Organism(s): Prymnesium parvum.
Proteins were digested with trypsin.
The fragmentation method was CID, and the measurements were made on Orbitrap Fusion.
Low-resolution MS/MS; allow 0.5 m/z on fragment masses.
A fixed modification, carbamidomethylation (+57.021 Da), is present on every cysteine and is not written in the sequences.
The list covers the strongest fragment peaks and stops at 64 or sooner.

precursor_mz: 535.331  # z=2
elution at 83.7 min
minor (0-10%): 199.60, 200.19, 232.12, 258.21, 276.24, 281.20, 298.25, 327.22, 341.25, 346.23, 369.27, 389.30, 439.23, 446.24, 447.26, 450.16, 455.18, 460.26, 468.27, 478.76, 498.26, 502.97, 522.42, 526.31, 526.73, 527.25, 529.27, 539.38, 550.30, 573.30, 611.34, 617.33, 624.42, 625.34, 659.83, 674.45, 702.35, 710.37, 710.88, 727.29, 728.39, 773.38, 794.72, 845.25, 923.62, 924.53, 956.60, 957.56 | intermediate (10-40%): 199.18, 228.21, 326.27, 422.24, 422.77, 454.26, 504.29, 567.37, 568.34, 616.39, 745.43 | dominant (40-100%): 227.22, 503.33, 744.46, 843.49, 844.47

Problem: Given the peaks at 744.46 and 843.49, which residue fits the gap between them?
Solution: The step is 99.03; valine (V) has residue mass 99.07 and matches it.

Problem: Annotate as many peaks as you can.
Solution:
m/z 199.18: a2
m/z 227.22: b2
m/z 276.24: y2
m/z 298.25: a3
m/z 326.27: b3
m/z 389.30: y3
m/z 422.24: y8^2
m/z 446.24: y4
m/z 447.26: y4+i
m/z 454.26: b4
m/z 455.18: b4+i
m/z 503.33: y5
m/z 504.29: y5+i
m/z 526.31: p-H2O^2
m/z 539.38: a5
m/z 550.30: b5-NH3
m/z 567.37: b5
m/z 568.34: b5+i
m/z 616.39: y6
m/z 617.33: y6+i
m/z 624.42: b6
m/z 744.46: y7
m/z 745.43: y7+i
m/z 843.49: y8
m/z 844.47: y8+i
m/z 923.62: b9
m/z 924.53: b9+i
m/z 956.60: y9
m/z 957.56: y9+i

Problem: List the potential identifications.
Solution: LLVQLGGLEK
ID confidence: secure, 99%

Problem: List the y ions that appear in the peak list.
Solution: y2, y3, y4, y5, y6, y7, y8 and y9.

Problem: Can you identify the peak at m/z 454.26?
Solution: The m/z 454.26 peak is b4, meaning the first 4 residues (LLVQ), charge 1+.

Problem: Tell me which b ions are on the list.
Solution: b2, b3, b4, b5, b6 and b9.

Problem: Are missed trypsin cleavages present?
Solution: Zero.